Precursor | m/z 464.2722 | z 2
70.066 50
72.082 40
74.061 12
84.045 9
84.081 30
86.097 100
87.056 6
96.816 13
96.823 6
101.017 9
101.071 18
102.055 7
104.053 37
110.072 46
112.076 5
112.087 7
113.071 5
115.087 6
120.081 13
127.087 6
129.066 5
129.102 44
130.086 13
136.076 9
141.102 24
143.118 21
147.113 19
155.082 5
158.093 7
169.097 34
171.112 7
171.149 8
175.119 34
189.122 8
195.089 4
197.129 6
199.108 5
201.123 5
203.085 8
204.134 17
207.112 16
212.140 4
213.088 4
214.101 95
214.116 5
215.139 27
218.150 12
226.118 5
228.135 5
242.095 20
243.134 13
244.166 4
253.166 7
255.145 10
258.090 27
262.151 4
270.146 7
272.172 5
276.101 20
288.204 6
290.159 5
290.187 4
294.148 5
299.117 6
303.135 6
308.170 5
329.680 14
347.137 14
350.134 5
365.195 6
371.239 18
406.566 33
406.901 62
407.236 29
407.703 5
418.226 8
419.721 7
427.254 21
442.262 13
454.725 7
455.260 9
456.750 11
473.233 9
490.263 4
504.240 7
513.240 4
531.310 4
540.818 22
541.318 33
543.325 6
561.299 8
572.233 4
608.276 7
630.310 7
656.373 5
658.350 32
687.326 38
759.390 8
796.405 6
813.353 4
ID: LRDLGTPR
Confidence: good
Other candidates: -
PTMs: none
Mass error: +0.1 ppm
Backbone bonds with an ion: 4 of 7
Fragment assignments: 70.066 immonium P; 74.061 immonium T; 86.097 immonium L/I; 112.087 immonium R-NH3; 158.093 y1-NH3; 175.119 y1; 207.112 y4-NH3++; 253.166 b2-NH3; 255.145 y2-NH3; 272.172 y2; 329.680 y6++; 543.325 y5; 656.373 b6; 658.350 y6

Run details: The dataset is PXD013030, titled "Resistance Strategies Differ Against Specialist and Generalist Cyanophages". Recorded for this sample: organism: Synechococcus; treatment: uninfected. The protein sample was treated with trypsin for digestion. MS instrument: Q Exactive | fragmentation: HCD.